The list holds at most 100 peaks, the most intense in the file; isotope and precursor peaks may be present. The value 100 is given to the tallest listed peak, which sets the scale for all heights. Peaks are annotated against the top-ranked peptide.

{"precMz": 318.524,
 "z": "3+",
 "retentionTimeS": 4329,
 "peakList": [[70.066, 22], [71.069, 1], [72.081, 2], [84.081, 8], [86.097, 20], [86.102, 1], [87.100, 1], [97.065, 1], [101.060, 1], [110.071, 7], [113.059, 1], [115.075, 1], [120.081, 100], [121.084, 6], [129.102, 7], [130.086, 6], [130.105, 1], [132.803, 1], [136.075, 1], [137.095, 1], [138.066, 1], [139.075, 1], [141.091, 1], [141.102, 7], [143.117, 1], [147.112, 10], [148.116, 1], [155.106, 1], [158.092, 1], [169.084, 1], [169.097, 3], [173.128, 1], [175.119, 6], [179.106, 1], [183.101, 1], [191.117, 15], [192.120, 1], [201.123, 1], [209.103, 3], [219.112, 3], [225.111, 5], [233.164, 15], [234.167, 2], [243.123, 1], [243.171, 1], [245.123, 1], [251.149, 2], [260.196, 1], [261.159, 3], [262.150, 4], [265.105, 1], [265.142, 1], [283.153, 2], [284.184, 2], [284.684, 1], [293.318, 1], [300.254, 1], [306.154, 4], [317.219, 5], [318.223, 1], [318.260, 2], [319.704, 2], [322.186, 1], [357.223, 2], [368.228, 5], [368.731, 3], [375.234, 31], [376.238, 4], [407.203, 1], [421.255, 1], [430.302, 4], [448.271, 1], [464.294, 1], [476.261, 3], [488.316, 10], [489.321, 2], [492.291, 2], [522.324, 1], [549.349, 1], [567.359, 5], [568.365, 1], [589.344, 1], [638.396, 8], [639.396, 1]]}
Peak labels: y1 +K at 147.112 | y2 +L at 260.196 | y4 +LG at 430.302 | y5 +H at 567.359 | y5++ at 284.184 | y6 +A at 638.396 | y7++ +P at 368.228 | b2 +FA at 219.112 | y1-H2O at 129.102 | y1-NH3 at 130.086 | y2-NH3 at 243.171 | a2 at 191.117 | internal-AP-CO at 141.102 | internal-AP at 169.097 | internal-AH at 209.103 | internal-HL at 251.149 | internal-PAH at 306.154 | internal-AHL at 322.186 | internal-HLGL at 421.255 | internal-PAHLG at 476.261 | internal-PAHLGL at 589.344 | imm. P at 70.066 | imm. K-NH3 at 84.081 | imm. L/I at 86.097 | imm. H at 110.071 | imm. F at 120.081 | imm. P M+1 at 71.069 | imm. L/I M+1 at 87.100 | imm. F M+1 at 121.084 | y1-H2O M+1 at 130.105 | y1 M+1 at 148.116 | a2 M+1 at 192.120 | y5++ M+1 at 284.684 | y7++ M+1 at 368.731 | y5 M+1 at 568.365 | y6 M+1 at 639.396
Assignment: FAPAHLGLK, probability 99%
Calculated monoisotopic mass: 952.5494 Da
Cleavages seen: 6 of 8
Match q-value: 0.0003
Protein match: Nucleoporin SEH1 (SEH1, P53011)
Residues: 116-124

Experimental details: The sample under study is from Saccharomyces cerevisiae. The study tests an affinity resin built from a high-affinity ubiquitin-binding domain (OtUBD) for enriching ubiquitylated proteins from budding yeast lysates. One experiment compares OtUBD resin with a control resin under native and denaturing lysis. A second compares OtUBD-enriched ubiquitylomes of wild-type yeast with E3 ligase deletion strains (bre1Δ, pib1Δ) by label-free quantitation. Recorded for this sample: material: whole cell lysate, affinity pulldown eluate; medium: YPD; time: mid-exponential phase. Digest: trypsin. Instrument | Q Exactive.